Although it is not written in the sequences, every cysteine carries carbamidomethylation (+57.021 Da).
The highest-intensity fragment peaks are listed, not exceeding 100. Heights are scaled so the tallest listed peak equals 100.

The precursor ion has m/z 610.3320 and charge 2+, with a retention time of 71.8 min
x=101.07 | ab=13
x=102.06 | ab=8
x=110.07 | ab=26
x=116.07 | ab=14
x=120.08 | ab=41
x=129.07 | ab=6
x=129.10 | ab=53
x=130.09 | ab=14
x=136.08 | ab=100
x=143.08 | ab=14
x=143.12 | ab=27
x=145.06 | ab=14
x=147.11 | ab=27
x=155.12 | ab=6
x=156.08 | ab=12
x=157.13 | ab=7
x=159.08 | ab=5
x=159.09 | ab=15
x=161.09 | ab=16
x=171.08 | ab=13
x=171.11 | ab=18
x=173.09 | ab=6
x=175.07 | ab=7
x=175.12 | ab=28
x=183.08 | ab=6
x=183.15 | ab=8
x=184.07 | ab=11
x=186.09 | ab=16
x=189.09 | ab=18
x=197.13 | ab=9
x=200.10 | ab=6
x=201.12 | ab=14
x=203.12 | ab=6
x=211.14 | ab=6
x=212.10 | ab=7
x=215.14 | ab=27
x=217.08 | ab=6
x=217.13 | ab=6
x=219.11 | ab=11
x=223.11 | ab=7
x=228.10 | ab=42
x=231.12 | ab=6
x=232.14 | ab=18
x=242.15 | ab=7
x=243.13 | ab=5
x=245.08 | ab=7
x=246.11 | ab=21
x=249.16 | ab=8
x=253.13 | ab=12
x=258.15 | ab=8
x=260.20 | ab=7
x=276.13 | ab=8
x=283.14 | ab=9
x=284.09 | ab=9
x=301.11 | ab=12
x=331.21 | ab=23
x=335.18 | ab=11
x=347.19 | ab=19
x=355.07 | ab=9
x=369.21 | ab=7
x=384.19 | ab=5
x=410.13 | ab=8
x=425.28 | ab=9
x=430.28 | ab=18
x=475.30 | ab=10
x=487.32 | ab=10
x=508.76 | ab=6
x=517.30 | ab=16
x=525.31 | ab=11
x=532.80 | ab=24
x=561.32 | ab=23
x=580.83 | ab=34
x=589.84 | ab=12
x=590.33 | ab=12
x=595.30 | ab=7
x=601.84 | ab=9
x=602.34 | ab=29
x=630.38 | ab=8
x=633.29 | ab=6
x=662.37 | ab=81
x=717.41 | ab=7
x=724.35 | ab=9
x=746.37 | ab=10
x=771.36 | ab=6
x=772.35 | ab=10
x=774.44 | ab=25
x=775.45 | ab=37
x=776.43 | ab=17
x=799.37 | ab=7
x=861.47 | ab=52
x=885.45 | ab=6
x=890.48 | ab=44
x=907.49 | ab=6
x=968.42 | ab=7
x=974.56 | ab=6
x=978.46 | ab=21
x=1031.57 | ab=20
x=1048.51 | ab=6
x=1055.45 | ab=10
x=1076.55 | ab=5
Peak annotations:
- 147.11: y1 +K
- 347.19: y3 +AE
- 517.30: y5 +GI
- 630.38: y6 +L
- 717.41: y7 +S
- 774.44: y8 +G
- 861.47: y9 +S
- 974.56: y10 +L
- 1031.57: y11 +G
- 189.09: b2 +ST
- 246.11: b3 +G
- 129.10: y1-H2O
- 130.09: y1-NH3
- 258.15: y2-H2O
- 171.08: b2-H2O
- 228.10: b3-H2O
- 161.09: a2
- 242.15: internal GIA
- 102.06: Imm-E
Rank 1: STGLSGSLGIAEK, confident
Elemental formula: C51H90N14O20
Monoisotopic mass: 1218.6456 Da
Measured neutral mass: 1218.649 Da

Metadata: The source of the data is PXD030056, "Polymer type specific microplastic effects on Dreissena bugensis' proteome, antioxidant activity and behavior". The biological material was derived from Dreissena rostriformis bugensis. The sample: material: digestive gland. Enzyme used for proteolysis: trypsin. Instrument used: Q Exactive HF-X.